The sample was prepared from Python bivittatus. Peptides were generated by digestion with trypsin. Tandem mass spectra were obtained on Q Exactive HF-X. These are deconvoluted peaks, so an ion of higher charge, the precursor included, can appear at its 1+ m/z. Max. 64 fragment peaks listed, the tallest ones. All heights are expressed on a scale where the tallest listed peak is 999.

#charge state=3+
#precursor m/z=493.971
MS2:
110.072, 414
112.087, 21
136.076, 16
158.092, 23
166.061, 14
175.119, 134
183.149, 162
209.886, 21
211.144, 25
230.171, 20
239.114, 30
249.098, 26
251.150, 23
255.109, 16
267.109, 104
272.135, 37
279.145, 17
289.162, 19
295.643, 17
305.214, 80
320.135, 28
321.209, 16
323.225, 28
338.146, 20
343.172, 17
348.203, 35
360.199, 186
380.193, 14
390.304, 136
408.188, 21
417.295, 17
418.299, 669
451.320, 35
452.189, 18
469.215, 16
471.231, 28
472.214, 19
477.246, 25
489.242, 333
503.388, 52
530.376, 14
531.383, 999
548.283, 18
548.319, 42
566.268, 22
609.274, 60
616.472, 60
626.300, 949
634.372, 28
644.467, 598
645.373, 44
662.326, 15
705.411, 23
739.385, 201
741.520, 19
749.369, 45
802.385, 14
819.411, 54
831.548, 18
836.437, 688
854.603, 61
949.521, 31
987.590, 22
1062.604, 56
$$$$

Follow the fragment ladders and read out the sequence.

Given a precursor m/z of 493.971 and a charge of 3+, the neutral mass equals 1478.891 Da.

y ions read from the C-terminal end; the starting point is water plus a proton (19.018):
y1 175.119: +156.101 = R
y2 289.162: +114.043 = N
y3 360.199: +71.037 = A
y4 489.242: +129.043 = E
y5 626.300: +137.058 = H
y6 739.385: +113.085 = L/I
y7 836.437: +97.052 = P
y8 949.521: +113.084 = L/I
y9 1062.604: +113.083 = L/I
End of the y ladder to MH+: 417.29 = L/I with the terminal +304.21

The b series goes from the N-terminus, and its starting value is a proton (1.007):
b1 418.299: +417.292 = L/I with the terminal +304.21
b2 531.383: +113.084 = L/I
b3 644.467: +113.084 = L/I
b4 741.520: +97.053 = P
b5 854.603: +113.083 = L/I

The peptide matched here is (+304.21)-ILIPIHEANR; its mass is calculated as 1478.889 Da. The mass differences alone cannot distinguish L from I.

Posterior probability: 0.99
Labelled peaks: y1 = 175.119 | y2 = 289.162 | y3 = 360.199 | y4 = 489.242 | y5 = 626.300 | y6 = 739.385 | y7 = 836.437 | y8 = 949.521 | y9 = 1062.604 | b1 = 418.299 | b2 = 531.383 | b3 = 644.467 | b4 = 741.520 | b5 = 854.603 | y1-NH3 = 158.092 | y2-NH3 = 272.135 | y3-NH3 = 343.172 | y4-H2O = 471.231 | y4-NH3 = 472.214 | y5-NH3 = 609.274 | y7-NH3 = 819.411 | a1 = 390.304 | a2 = 503.388 | a3 = 616.472 | internal-IP-CO = 183.149 | internal-IP = 211.144 | internal-HE-CO = 239.114 | internal-HE-H2O = 249.098 | internal-IH = 251.150 | internal-HE = 267.109 | internal-HEA-H2O = 320.135 | internal-HEA = 338.146 | internal-PIH = 348.203 | internal-IHE = 380.193 | internal-HEAN = 452.189 | internal-PIHE = 477.246 | internal-PIHEA = 548.283 | internal-PIHEAN = 662.326 | immonium H = 110.072 | immonium R-NH3 = 112.087 | tag ion = 305.214